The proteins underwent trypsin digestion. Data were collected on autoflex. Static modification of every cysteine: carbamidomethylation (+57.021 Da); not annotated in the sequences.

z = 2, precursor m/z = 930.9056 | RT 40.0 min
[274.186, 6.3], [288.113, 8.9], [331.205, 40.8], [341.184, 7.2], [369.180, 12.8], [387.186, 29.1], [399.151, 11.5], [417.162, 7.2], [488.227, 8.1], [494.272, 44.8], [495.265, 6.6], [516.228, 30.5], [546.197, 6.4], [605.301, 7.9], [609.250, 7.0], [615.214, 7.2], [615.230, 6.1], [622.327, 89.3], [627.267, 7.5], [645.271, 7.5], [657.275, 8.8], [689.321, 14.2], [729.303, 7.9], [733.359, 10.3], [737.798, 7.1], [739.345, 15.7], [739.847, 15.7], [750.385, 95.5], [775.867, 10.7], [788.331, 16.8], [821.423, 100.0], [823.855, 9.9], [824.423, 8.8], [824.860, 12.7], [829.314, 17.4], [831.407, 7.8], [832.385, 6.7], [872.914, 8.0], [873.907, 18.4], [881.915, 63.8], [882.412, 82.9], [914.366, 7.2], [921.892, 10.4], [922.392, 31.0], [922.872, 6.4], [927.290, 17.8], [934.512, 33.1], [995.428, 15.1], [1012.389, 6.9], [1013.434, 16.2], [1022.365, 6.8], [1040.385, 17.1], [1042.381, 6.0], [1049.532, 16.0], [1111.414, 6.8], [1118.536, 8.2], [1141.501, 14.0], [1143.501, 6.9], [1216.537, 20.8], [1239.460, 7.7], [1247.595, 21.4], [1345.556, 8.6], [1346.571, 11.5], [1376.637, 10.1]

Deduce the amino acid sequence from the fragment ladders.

The precursor at m/z 930.9056 with charge 2+ has a neutral mass of 1859.797 Da.

Here is the y series, read from the C-terminus and starting from water plus a proton (19.018):
y2 274.186: +255.168 = possibly R + V
y3 331.205: +57.019 = G
y4 494.272: +163.067 = Y
y5 622.327: +128.055 = Q
y6 750.385: +128.058 = Q
y7 821.423: +71.038 = A
y8 934.512: +113.089 = L/I
y9 1049.532: +115.020 = D
y10 1216.537: +167.005 = S(+79.97)
Delta (MH+ - last y): 644.27 = a gap of unknown composition

For the b series, read from the N-terminus and start from a proton (1.007):
b ion 387.186: +386.179 = a gap of unknown composition
b ion 516.228: +129.042 = E
b ion 645.271: +129.043 = E
b ion 927.290: +282.019 = a gap of unknown composition
b ion 1040.385: +113.095 = L/I
b ion 1111.414: +71.029 = A
b ion 1239.460: +128.046 = Q

What the steps support is (386.179 Da)EES(ph)DLAQQYG(255.168 Da); they leave the rest open. Each L may be isoleucine.

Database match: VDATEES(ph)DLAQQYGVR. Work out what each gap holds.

VDAT accounts for the 386.179 gap (calc. 386.180).
VR accounts for the 255.168 gap (calc. 255.170).
Calculated mass 1859.794 Da; observed 1859.797 Da.

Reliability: 0.99
Assigned peaks:
y2	274.19
y3	331.21
y4	494.27
y5	622.33
y6	750.39
y7	821.42
y8	934.51
y9	1049.53
y10	1216.54
y11	1345.56
y13^2	788.33
y14^2	823.86
b4	387.19
b5	516.23
b6	645.27
b8	927.29
b9	1040.39
b10	1111.41
b11	1239.46
y5-NH3	605.30
y6-NH3	733.36
y11-H3PO4	1247.60
y12-H3PO4	1376.64
y12-NH3^2	729.30
y13-H3PO4^2	739.35
y15-H3PO4^2	832.39
b4-H2O	369.18
b6-H2O	627.27
b8-H3PO4	829.31
b9-H2O	1022.37
b10-H3PO4	1013.43
b11-H3PO4	1141.50
a9	1012.39
precursor-H3PO4^2	881.92
precursor-H2O^2	921.89
precursor-NH3^2	922.39
int(DATE)	417.16
y13-H3PO4^2 iso1	739.85
precursor-H3PO4^2 iso1	882.41
y11 iso1	1346.57